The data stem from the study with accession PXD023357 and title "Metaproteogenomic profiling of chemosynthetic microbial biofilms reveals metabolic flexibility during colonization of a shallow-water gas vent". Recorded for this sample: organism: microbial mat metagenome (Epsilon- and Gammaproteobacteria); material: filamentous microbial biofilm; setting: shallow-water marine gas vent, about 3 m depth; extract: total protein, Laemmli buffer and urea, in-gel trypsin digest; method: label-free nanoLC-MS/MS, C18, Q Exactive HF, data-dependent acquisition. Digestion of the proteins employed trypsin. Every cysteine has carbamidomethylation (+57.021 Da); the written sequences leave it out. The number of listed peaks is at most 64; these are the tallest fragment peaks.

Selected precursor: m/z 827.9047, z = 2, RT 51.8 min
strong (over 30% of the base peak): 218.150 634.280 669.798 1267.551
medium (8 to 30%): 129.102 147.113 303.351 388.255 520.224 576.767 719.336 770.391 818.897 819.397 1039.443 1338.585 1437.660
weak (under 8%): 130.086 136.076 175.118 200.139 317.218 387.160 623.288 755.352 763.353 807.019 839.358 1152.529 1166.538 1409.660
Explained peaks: y1 = 147.113, y2 = 218.150, y3 = 317.218, y4 = 388.255, y14^2 = 770.391, b3 = 387.160, b5 = 623.288, b7 = 839.358, b9 = 1039.443, b9^2 = 520.224, b10 = 1152.529, b10^2 = 576.767, b11 = 1267.551, b11^2 = 634.280, b12 = 1338.585, b12^2 = 669.798, b13 = 1437.660, b13^2 = 719.336, y1-H2O = 129.102, y1-NH3 = 130.086, y2-H2O = 200.139, a13 = 1409.660, prec-H2O^2 = 818.897, prec-NH3^2 = 819.397
Proposed sequence: DRDVHSEAELDAVAK, 99%
Mods: none
Formula: C68H111N21O27
Calculated monoisotopic mass: 1653.7958 Da
Bonds covered: 10 of 14
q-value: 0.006
Measured neutral mass: 1653.795 Da
Stretches of unproven order: R2-D3, V4-H5, S6-E7, A8-E9